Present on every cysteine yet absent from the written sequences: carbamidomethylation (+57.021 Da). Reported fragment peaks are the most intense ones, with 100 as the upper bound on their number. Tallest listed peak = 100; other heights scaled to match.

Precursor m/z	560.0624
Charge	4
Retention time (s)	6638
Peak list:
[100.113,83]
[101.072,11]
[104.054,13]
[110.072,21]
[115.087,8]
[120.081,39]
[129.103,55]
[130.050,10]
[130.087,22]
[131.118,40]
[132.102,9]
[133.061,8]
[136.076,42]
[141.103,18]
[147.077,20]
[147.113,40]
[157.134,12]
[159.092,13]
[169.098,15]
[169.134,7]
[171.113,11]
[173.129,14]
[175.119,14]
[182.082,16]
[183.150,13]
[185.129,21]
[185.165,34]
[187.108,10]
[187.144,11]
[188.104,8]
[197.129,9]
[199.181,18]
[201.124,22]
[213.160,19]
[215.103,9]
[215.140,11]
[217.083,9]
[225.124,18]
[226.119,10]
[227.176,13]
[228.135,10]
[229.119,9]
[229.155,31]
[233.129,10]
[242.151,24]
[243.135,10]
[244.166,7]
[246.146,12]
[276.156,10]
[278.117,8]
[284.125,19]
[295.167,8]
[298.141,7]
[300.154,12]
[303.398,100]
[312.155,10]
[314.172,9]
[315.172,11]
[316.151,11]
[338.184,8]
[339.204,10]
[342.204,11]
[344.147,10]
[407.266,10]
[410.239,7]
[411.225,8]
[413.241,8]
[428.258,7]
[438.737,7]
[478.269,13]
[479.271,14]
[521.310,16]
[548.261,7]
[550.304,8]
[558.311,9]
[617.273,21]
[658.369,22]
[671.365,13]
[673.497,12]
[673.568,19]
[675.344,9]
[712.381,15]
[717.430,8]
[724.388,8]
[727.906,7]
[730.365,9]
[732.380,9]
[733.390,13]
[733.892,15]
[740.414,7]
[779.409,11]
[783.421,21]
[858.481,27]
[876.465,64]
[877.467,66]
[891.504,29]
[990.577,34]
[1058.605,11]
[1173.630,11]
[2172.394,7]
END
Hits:
1. MKNPQLALPADTVSLHGGFIK: 99%
Molecular formula: C101H165N27O28S | Precursor mass error: +7.4 ppm | Matched intensity: 22% | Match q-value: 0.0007 | Order taken from the database: M1-Q5, P9-A10, T12-V13, F19-I20
Peak labels: 101.072 (Imm-Q), 104.054 (Imm-M), 110.072 (Imm-H), 120.081 (Imm-F), 129.103 (y1-H2O), 130.087 (y1-NH3), 147.113 (y1), 300.154 (b5++), 407.266 (y3), 521.310 (y5), 658.369 (y6), 671.365 (y13++), 712.381 (b6), 727.906 (y14++), 733.892 (b14++), 783.421 (b7), 858.481 (y8), 1058.605 (y10), 1173.630 (y11)

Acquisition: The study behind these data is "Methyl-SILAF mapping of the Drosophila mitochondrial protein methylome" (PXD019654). Biological source: Drosophila melanogaster. Proteolysis: trypsin. The data were collected using HCD fragmentation.